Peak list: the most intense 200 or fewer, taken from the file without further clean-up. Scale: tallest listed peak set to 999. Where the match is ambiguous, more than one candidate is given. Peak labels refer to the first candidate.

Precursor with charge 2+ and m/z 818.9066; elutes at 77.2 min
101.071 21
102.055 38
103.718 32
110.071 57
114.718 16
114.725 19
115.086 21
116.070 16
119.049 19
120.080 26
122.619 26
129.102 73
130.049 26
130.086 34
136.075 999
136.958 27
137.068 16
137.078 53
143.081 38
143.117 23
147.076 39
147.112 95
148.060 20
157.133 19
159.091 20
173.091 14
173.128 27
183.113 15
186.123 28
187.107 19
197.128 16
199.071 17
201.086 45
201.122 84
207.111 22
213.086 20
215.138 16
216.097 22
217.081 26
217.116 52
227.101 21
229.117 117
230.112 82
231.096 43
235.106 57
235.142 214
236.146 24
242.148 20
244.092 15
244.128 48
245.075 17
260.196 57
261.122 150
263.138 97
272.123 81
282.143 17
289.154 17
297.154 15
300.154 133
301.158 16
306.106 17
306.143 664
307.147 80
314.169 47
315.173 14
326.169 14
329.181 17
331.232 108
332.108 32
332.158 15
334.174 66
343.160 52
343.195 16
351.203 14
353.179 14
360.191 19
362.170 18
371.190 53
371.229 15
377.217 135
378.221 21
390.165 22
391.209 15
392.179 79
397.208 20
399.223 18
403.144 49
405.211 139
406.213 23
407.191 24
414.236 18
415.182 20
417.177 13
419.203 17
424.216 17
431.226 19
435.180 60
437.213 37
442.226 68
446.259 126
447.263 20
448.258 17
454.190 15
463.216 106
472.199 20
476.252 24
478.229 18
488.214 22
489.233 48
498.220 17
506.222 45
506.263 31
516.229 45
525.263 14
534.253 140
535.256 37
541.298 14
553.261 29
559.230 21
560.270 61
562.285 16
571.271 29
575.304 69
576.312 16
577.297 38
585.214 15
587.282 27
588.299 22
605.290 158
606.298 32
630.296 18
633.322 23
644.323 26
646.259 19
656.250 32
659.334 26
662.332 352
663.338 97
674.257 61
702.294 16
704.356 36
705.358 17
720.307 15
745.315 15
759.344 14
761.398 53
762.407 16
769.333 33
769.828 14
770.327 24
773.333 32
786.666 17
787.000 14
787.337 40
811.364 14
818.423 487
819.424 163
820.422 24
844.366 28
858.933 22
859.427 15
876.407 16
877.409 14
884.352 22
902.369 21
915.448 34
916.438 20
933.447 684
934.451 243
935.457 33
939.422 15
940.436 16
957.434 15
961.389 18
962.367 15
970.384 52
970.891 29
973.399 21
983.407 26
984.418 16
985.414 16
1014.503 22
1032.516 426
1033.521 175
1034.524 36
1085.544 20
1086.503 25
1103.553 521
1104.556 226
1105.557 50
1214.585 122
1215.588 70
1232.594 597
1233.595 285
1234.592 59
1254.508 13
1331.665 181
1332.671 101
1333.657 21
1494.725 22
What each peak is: 147.112 y1 +K, 260.196 y2 +L, 331.232 y3 +A, 446.259 y4 +D, 575.304 y5 +E, 662.332 y6 +S, 761.398 y7 +V, 933.447 y9 +DG, 1032.516 y10 +V, 1103.553 y11 +A, 1232.594 y12 +E, 1331.665 y13 +V, 1494.725 y14 +Y, 143.081 b2 +AA, 306.143 b3 +Y, 405.211 b4 +V, 534.253 b5 +E, 605.290 b6 +A, 704.356 b7 +V, 876.407 b9 +DG, 129.102 y1-H2O, 130.086 y1-NH3, 644.323 y6-H2O, 1014.503 y10-H2O, 1085.544 y11-H2O, 1214.585 y12-H2O, 587.282 b6-H2O, 115.086 a2, 377.217 a4, 577.297 a6, 173.091 internal-EA-CO, 187.107 internal-VS, 199.071 internal-SE-H2O, 201.086 internal-EA, 201.122 internal-VE-CO, 207.111 internal-AY-CO, 217.081 internal-SE, 229.117 internal-VE, 235.106 internal-AY, 235.142 internal-YV-CO, 244.128 internal-GVS, 245.075 internal-ED, 263.138 internal-YV, 272.123 internal-VDG, 282.143 internal-VEA-H2O, 300.154 internal-VEA, 332.108 internal-SED, 334.174 internal-AYV, 343.160 internal-AVDG, 371.190 internal-VDGV, 392.179 internal-YVE, 399.223 internal-VEAV, 403.144 internal-SEDA, 415.182 internal-EAVD, 463.216 internal-AYVE, 102.055 immonium E, 136.075 immonium Y, 137.078 immonium Y isotope, 236.146 internal-YV-CO isotope, 301.158 internal-VEA isotope, 307.147 b3 isotope, 378.221 a4 isotope, 406.213 b4 isotope, 447.263 y4 isotope, 535.256 b5 isotope, 576.312 y5 isotope, 606.298 b6 isotope, 663.338 y6 isotope, 705.358 b7 isotope, 762.407 y7 isotope, 877.409 b9 isotope, 934.451 y9 isotope, 935.457 y9 2nd isotope, 1033.521 y10 isotope, 1034.524 y10 2nd isotope, 1104.556 y11 isotope, 1105.557 y11 2nd isotope, 1215.588 y12-H2O isotope, 1233.595 y12 isotope, 1234.592 y12 2nd isotope, 1332.671 y13 isotope
Best match: AAYVEAVDGVSEDALK [0.99]
Mods: none; Precursor error: -0.3 ppm; Intensity explained: 72%; Bond coverage: 13 of 15; Source protein: Copper-exporting P-type ATPase (GXM18_23625, A0ABX6JHA8); Protein's organism: Blautia producta; Residues whose order the peaks leave open: D8-G9

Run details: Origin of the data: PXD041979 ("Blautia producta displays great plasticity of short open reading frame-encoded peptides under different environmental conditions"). Sample from Blautia producta ATCC 27340 = DSM 2950. These conditions combined YCFA or BHI medium, different pH values and supplements (yeast extract, short-chain fatty acids or LPS). Full proteomes and low-molecular-weight fractions (after acidic or basic depletion of large proteins) were analysed by bottom-up proteomics, and two conditions were also analysed by top-down proteomics. The sample: strain: DSM 2950; genome: CP039126; material: cells; time: exponential phase; medium: YCFA; extract: low-molecular-weight fraction, basic depletion (ACN/TEAB). Protease for the digest: trypsin. The peptide ions were fragmented by HCD.